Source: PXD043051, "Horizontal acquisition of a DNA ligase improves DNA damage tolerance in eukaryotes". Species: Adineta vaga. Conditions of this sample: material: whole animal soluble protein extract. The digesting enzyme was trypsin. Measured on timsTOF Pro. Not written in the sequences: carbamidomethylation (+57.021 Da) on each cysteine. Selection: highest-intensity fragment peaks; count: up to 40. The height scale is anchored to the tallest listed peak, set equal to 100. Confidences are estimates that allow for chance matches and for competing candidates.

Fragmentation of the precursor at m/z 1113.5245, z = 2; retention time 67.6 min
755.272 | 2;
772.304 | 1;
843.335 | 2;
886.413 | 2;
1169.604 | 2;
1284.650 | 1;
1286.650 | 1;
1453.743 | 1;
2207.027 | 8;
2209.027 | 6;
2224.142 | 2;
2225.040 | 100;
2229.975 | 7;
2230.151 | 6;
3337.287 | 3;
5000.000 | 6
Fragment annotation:
- y7, 886.413
- y10, 1169.604
- y13, 1453.743
- b6, 772.304
- b7, 843.335
- b6-NH3, 755.272
- p, 2225.040
Peptide call: EAYNMYAVNGILFNHESPR isolated at M+1, probability 45% or EAYNM[Oxidation]FAVNGILFNHESPR isolated at M+1, probability 15%
The evidence is split between these peptides.
Measured neutral mass: 2225.034 Da (M+1 peak)